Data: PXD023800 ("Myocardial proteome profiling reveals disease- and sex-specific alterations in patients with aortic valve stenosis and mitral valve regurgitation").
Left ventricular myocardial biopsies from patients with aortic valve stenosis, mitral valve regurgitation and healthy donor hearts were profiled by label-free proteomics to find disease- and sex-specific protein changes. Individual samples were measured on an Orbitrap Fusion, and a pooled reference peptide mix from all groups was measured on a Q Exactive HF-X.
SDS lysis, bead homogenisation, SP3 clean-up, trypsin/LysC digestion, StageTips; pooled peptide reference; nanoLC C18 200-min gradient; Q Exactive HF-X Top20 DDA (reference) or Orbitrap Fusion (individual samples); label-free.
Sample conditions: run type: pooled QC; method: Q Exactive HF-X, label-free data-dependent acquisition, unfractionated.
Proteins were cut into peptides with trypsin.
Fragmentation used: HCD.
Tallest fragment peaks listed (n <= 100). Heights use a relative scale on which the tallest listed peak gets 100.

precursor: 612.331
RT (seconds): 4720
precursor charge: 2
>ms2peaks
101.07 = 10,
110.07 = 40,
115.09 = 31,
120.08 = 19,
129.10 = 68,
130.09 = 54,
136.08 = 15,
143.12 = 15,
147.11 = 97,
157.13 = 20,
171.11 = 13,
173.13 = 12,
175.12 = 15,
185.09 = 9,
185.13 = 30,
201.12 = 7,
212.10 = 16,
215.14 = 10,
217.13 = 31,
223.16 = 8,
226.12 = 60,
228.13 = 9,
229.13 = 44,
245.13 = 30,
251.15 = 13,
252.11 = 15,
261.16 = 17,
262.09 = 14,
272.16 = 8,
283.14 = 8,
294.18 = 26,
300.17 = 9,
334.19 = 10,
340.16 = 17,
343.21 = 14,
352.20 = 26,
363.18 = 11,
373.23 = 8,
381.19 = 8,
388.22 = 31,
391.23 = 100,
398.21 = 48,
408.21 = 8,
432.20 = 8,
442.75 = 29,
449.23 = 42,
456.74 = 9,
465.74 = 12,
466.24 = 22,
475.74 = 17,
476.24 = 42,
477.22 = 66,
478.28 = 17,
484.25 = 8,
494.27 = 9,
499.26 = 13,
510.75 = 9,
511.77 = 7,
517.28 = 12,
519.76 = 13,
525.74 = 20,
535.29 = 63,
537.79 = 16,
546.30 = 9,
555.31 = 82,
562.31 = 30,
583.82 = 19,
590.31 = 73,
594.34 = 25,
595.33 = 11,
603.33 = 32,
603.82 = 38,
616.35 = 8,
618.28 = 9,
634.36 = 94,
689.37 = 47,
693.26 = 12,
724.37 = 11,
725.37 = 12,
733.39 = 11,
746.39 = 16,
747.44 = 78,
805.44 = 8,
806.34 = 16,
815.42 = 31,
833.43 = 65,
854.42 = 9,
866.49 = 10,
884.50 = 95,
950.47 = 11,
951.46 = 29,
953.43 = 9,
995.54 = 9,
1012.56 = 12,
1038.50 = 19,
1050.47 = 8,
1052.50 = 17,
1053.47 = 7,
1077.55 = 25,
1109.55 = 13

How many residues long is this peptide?
It has 12 residues.

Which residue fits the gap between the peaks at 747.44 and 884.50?
Delta = 137.06; match: histidine (H) (residue mass 137.06).

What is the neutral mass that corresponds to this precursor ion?
(m/z − 1.00728) × 2 = 1222.647 Da.

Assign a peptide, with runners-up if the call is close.
1. GGPQHIVGSPFK (confidence 99%)

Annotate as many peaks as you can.
147.11 y1+
294.18 y2+
391.23 y3+
535.29 y5+
634.36 y6+
747.44 y7+
884.50 y8+
442.75 y8++
1012.56 y9+
555.31 y10++
583.82 y11++
212.10 b3+
340.16 b4+
477.22 b5+
590.31 b6+
689.37 b7+
746.39 b8+
833.43 b9+
465.74 b10++
1077.55 b11+
129.10 y1-H2O+
130.09 y1-NH3+
373.23 y3-H2O+
517.28 y5-H2O+
866.49 y8-H2O+
995.54 y9-NH3+
546.30 y10-H2O++
815.42 b9-H2O+
408.21 b9-H2O++
456.74 b10-H2O++
449.23 a5+
562.31 a6+
805.44 a9+
603.33 prec-H2O++
603.82 prec-NH3++
185.09 SP internal
217.13 PF-CO internal
223.16 HI-CO internal
226.12 PQ internal
245.13 PF internal
251.15 HI internal
283.14 GPQ internal
363.18 PQH internal
478.28 QHIV internal
101.07 imm. Q
110.07 imm. H
120.08 imm. F

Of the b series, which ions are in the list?
b3, b4, b5, b6, b7, b8, b9, b10 and b11.

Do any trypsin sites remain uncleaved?
No, none.

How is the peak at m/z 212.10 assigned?
The peak at m/z 212.10 belongs to b3+, i.e. the first 3 residues (GGP), charge 1+.

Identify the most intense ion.
mz=391.23; ion=y3+; description=the last 3 residues (PFK), charge 1+